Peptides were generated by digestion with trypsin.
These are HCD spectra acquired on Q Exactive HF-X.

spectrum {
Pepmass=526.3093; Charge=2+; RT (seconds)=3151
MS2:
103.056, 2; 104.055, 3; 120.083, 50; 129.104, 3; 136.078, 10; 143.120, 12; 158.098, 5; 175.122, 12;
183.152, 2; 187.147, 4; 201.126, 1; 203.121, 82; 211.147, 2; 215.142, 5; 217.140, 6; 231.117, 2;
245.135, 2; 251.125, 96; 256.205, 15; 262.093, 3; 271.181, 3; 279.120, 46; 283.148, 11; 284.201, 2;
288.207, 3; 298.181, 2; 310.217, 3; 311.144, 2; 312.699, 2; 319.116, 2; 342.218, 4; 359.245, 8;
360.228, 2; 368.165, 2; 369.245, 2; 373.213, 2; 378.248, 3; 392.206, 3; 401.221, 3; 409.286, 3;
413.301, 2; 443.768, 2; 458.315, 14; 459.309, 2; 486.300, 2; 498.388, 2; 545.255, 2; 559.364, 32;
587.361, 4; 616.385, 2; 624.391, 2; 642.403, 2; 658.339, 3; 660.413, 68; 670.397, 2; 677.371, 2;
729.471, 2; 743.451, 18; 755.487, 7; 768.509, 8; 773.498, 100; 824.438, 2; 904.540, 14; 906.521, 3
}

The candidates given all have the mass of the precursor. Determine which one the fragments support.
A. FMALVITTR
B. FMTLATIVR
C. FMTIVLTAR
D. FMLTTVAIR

Answer: D, FMLTTVAIR.

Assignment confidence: 0.99
Fragment ions: y1 (175.12), y2 (288.21), y3 (359.25), y4 (458.32), y5 (559.36), y6 (660.41), y7 (773.50), y8 (904.54), b2 (279.12), b3 (392.21), y2-NH3 (271.18), y3-NH3 (342.22), y6-H2O (642.40), y7-H2O (755.49), y7-H2O²⁺ (378.25), y8-H2O²⁺ (443.77), a2 (251.13), int LT-CO (187.15), int TV (201.13), int LT (215.14), int ML-CO (217.14), int ML (245.14), int VAI (284.20), int TTVA (373.21), immonium M (104.06), immonium F (120.08)